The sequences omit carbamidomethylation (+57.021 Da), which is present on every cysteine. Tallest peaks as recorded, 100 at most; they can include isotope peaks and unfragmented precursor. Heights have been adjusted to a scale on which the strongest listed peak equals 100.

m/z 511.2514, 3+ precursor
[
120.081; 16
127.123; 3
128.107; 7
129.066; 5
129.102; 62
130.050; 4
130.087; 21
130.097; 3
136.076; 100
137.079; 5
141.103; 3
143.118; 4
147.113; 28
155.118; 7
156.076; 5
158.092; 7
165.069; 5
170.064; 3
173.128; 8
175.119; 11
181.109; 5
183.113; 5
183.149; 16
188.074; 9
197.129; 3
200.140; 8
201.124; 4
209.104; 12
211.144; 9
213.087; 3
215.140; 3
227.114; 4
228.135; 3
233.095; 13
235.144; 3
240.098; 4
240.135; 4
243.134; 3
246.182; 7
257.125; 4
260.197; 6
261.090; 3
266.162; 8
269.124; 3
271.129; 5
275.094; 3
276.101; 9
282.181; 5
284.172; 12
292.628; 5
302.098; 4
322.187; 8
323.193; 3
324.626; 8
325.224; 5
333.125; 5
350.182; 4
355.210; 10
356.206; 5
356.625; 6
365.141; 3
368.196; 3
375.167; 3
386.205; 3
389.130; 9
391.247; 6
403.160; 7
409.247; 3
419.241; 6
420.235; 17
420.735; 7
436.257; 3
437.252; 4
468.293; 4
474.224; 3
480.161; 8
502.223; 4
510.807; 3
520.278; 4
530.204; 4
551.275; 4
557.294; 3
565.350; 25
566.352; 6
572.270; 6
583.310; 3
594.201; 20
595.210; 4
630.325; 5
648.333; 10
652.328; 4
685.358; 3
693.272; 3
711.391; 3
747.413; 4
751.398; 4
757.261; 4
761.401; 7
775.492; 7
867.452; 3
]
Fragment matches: 147.113: y(1), 284.172: y(2), 355.210: y(3), 468.293: y(4), 565.350: y(5), 775.492: y(7), 276.101: b(2), 333.125: b(3), 480.161: b(4), 594.201: b(5), 757.261: b(6), 129.102: y(1)-H2O, 130.087: y(1)-NH3, 266.162: y(2)-H2O, 269.124: b(3)-CH4SO, 530.204: b(5)-CH4SO, 693.272: b(6)-CH4SO, 282.181: internal PIA, 322.187: internal IAH, 375.167: internal NYP, 419.241: internal PIAH, 136.076: immonium Y, 137.079: immonium Y M+1, 323.193: internal IAH M+1, 566.352: y(5) M+1, 595.210: b(5) M+1
Peptide: M(ox)QGM(ox)NYPLPIAHK
Reliability: firm, 99%
Could also be: none close
Mods: oxidation on M1 and oxidation on M4 | Theoretical neutral mass: 1530.7323 Da | Matched intensity: 48% | Cleavages seen: 10 of 12 | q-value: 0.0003 | Protein: PpiC domain-containing protein (TDE_2526, Q73JW1) | Position in protein: 449-461

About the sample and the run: Organism of origin: Treponema denticola ATCC 35405. Recorded for this sample: strain: ATCC 35405. The sample was digested using trypsin. The mass spectrometer used was Q Exactive, with HCD as the fragmentation method.